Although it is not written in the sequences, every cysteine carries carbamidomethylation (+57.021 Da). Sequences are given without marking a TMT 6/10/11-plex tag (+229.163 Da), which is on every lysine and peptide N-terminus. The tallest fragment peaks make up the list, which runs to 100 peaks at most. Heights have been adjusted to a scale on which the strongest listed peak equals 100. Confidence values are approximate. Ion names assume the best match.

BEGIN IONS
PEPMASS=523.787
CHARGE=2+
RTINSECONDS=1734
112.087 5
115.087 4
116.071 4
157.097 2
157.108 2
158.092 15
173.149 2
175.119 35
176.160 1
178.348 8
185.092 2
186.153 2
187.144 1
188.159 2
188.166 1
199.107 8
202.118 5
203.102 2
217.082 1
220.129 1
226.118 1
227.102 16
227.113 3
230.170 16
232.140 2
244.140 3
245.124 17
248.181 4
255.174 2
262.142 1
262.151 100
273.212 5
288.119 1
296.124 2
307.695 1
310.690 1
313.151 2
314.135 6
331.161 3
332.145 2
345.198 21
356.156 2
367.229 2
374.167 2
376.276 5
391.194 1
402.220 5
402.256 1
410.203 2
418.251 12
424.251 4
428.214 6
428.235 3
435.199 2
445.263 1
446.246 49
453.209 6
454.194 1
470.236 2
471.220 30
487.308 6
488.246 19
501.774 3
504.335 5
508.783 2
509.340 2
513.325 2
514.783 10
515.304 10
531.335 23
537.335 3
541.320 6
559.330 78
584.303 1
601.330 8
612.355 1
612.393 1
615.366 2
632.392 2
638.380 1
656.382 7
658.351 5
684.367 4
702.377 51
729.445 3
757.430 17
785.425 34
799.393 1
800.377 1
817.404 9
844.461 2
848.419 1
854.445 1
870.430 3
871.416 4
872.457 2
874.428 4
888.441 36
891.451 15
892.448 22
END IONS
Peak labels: 175.12: y_1, 262.15: y_2, 391.19: y_3, 488.25: y_4, 601.33: y_5, 702.38: y_6, 345.20: b_1, 446.25: b_2, 559.33: b_3, 656.38: b_4, 785.43: b_5, 872.46: b_6, 157.11: y_1-H2O, 158.09: y_1-NH3, 244.14: y_2-H2O, 245.12: y_2-NH3, 374.17: y_3-NH3, 470.24: y_4-H2O, 471.22: y_4-NH3, 584.30: y_5-NH3, 684.37: y_6-H2O, 428.24: b_2-H2O, 541.32: b_3-H2O, 854.45: b_6-H2O, 418.25: a_2, 531.34: a_3, 757.43: a_5, 844.46: a_6, 514.78: precursor-H2O^2, 199.11: internal-PE-CO, 217.08: internal-ES, 227.10: internal-PE, 296.12: internal-PES-H2O, 314.14: internal-PES, 112.09: imm. R-NH3, 230.17: intact tag
Ranked matches:
1) DTLPESR, probability 99%
Formula: C41[13C]4H76N11[15N]O16
Matched intensity: 71%
Cleavages seen: 6 of 6
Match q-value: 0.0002
Protein match: Complement C3 (C3, P01027)
Organism: Mus musculus
Observed mass: 1045.559 Da
Order taken from the database: none

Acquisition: The study's record names Homo sapiens and Mus musculus. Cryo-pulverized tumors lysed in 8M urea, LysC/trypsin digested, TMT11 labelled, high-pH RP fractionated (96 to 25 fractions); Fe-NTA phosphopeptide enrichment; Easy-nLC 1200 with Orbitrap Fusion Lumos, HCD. Sample conditions: material: patient-derived xenograft tumor; clinical group: ER-positive breast cancer; fraction: 05. The protein sample was treated with trypsin for digestion. Dissociation method: HCD.